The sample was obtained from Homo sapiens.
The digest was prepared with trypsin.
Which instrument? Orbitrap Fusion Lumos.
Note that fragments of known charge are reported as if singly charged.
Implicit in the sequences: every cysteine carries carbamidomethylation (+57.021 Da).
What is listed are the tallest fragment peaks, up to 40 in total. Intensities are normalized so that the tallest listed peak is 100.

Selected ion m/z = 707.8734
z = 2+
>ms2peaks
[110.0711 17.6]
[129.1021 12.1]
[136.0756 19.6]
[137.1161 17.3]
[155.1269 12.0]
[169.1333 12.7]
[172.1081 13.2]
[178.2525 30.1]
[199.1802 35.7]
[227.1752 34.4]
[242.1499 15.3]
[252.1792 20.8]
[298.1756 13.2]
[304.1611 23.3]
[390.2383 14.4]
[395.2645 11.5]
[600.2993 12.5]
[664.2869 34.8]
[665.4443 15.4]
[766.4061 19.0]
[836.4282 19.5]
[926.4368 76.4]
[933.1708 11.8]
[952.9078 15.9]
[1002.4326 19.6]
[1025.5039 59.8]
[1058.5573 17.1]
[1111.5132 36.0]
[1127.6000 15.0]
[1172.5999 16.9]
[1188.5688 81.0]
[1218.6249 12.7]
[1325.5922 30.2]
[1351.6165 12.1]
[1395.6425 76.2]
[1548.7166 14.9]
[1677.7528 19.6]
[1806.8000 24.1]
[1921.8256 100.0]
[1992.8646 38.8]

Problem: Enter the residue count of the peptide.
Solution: Length: 11 residues.

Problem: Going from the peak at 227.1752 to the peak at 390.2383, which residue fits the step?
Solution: The gap comes to 163.0631. The residue that fits is tyrosine (Y), residue mass 163.0633.

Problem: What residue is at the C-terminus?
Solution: R, arginine.

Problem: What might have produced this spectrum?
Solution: ILYVCENQPLR[+10.0083] - 99%

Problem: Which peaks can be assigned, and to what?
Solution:
| m/z | ion |
|---|---|
| 136.0756 | imm. Y |
| 199.1802 | a2 |
| 227.1752 | b2 |
| 390.2383 | b3 |
| 395.2645 | y3 |
| 766.4061 | y6 |
| 926.4368 | y7 |
| 1025.5039 | y8 |
| 1188.5688 | y9 |

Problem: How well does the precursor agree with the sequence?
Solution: The calculated value is m/z 707.8730, and the resulting error is +0.6 ppm.

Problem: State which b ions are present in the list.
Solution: b2 and b3.

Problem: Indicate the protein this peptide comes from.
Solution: Schlafen family member 11 (SLFN11, Q7Z7L1), residues 627 to 637 (other genes whose proteins hold it: 1).

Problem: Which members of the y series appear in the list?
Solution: y3, y6, y7, y8 and y9.